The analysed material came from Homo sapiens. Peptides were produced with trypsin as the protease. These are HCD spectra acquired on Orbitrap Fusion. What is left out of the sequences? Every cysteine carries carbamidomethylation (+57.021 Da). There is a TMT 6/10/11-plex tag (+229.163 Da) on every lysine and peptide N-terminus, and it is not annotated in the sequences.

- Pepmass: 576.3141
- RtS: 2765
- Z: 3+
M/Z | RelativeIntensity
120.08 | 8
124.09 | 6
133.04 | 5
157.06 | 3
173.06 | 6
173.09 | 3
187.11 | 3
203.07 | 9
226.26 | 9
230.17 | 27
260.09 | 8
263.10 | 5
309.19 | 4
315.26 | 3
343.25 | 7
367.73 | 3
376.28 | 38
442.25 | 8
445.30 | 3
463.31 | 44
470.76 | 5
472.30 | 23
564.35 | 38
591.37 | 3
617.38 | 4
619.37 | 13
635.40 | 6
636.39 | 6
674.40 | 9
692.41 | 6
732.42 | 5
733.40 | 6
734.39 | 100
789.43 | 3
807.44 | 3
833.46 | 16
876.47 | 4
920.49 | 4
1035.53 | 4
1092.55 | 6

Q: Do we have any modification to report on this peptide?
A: No.

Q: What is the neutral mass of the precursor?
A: First m/z − 1.00728, then × 3: 1725.920 Da.

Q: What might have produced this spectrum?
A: LEFDVSDGATSK (99%)

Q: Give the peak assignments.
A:
376.28: y1
463.31: y2
564.35: y3
635.40: y4
692.41: y5
807.44: y6
343.25: b1
472.30: b2
619.37: b3
734.39: b4
833.46: b5
920.49: b6
1035.53: b7
1092.55: b8
445.30: y2-H2O
617.38: y4-H2O
309.19: y4-H2O++
674.40: y5-H2O
789.43: y6-H2O
315.26: a1
591.37: a3
173.06: int DG
173.09: int AT
187.11: int VS
203.07: int SD
260.09: int SDG
263.10: int FD
120.08: imm F
230.17: tag ion

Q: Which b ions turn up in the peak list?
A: b1, b2, b3, b4, b5, b6, b7 and b8.